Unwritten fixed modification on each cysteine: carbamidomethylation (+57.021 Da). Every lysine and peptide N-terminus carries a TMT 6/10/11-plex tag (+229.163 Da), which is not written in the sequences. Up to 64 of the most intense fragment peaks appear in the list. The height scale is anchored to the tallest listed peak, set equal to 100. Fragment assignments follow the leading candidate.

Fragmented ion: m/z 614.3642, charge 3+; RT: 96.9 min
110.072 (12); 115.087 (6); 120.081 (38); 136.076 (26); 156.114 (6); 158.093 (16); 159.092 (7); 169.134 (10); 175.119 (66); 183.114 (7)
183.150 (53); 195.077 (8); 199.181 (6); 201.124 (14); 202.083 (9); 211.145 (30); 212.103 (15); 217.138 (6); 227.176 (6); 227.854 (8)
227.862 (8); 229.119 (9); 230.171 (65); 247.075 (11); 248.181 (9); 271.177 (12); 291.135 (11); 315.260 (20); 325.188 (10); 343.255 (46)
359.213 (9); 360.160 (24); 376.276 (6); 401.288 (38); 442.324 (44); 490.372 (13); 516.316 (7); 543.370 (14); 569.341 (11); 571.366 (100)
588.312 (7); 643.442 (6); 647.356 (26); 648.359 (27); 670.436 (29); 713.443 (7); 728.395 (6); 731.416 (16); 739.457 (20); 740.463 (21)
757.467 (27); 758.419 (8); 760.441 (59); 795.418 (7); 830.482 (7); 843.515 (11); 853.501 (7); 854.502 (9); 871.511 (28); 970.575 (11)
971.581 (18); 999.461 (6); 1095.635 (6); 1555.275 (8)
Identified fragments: 158.093 y(1)-NH3+ | 175.119 y(1)+ | 183.150 int. PI-CO | 199.181 int. II-CO | 201.124 int. VE-CO | 202.083 int. SN | 211.145 int. PI | 212.103 int. NP | 227.176 int. II | 229.119 int. VE | 230.171 intact tag | 247.075 int. MD | 271.177 y(2)-NH3+ | 315.260 a(1)+ | 325.188 int. NPI | 343.255 b(1)+ | 360.160 int. IMD | 401.288 y(3)+ | 442.324 b(2)+ | 516.316 y(4)+ | 543.370 a(3)+ | 571.366 b(3)+ | 647.356 y(5)+ | 670.436 b(4)+ | 739.457 b(5)-H2O+ | 757.467 b(5)+ | 760.441 y(6)+ | 843.515 a(6)+ | 853.501 b(6)-H2O+ | 871.511 b(6)+ | 970.575 y(8)+
Call: IVEVSNPIIMDLLR
Conf.: 0.99
Theoretical neutral mass: 1840.0695 Da
Error: +0.7 ppm
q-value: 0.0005
Source protein: Lon protease homolog, mitochondrial (Lon, Q7KUT2)
Species: Drosophila melanogaster
Measured neutral mass: 1840.071 Da
Residues whose order the peaks leave open: P7-I8

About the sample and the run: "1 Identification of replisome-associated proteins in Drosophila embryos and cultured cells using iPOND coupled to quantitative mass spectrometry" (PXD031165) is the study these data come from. The sample is from Drosophila melanogaster. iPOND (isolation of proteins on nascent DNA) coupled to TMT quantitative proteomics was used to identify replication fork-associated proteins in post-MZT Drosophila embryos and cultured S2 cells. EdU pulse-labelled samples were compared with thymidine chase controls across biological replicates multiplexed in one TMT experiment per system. Sample details: extract: iPOND streptavidin pull-down of EdU-labelled nascent chromatin; multiplexed conditions: EdU pulse and thymidine chase replicates. The proteins had been digested by trypsin. Fragmentation by HCD.